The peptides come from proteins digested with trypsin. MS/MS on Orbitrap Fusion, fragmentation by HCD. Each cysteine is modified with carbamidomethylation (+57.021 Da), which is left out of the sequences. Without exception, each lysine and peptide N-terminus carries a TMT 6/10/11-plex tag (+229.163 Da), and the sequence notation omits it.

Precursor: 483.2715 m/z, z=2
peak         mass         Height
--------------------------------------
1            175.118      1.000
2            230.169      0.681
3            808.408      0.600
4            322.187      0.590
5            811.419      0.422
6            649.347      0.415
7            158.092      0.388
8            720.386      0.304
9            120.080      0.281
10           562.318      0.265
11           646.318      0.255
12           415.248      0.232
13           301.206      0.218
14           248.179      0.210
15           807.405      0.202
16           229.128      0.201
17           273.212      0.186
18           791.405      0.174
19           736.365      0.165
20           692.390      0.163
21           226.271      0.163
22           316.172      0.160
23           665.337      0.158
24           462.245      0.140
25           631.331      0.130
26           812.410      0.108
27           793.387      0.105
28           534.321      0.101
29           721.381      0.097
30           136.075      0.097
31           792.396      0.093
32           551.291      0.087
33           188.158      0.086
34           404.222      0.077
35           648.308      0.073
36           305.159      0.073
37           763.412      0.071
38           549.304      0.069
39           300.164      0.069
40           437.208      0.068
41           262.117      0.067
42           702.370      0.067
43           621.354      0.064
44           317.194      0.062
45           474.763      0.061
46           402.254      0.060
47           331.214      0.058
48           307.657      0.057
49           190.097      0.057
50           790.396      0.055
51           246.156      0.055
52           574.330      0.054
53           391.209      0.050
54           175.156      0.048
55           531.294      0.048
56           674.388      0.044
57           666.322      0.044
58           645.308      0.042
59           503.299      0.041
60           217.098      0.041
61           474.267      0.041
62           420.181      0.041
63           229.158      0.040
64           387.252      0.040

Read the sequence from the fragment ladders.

The precursor sits at m/z 483.2715 with charge 2+, so the neutral mass is 964.528 Da.

The y series is read from the C-terminus and starts from water plus a proton (19.018):
y1 175.118: +156.100 = R
y2 246.156: +71.038 = A
y3 317.194: +71.038 = A
y4 404.222: +87.028 = S
y5 551.291: +147.069 = F
y6 665.337: +114.046 = N
How far from the last y ion to MH+? 300.20 = A with the terminal +229.16

In the b series, reading runs from the N-terminus and begins at a proton (1.007):
b1 301.206: +300.199 = A with the terminal +229.16
b2 415.248: +114.042 = N
b3 562.318: +147.070 = F
b4 649.347: +87.029 = S
b5 720.386: +71.039 = A
From the last b ion to the whole peptide (MH+ - H2O): 227.14 = maybe A + R, or L/I + N, or Q + V; order not shown

This spectrum was matched to ANFSAAR, which has a computed mass of 964.529 Da.

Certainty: firm, 98%
Fragment matches: 120.080 imm F, 158.092 y1-NH3, 175.118 y1, 229.128 y2-NH3, 230.169 cleaved tag, 246.156 y2, 262.117 int. NF, 273.212 a1, 300.164 y3-NH3, 301.206 b1, 317.194 y3, 387.252 a2, 404.222 y4, 415.248 b2, 474.267 precursor-H2O 2+, 474.763 precursor-NH3 2+, 534.321 a3, 551.291 y5, 562.318 b3, 621.354 a4, 631.331 b4-H2O, 648.308 y6-NH3, 649.347 b4, 665.337 y6, 692.390 a5, 702.370 b5-H2O, 720.386 b5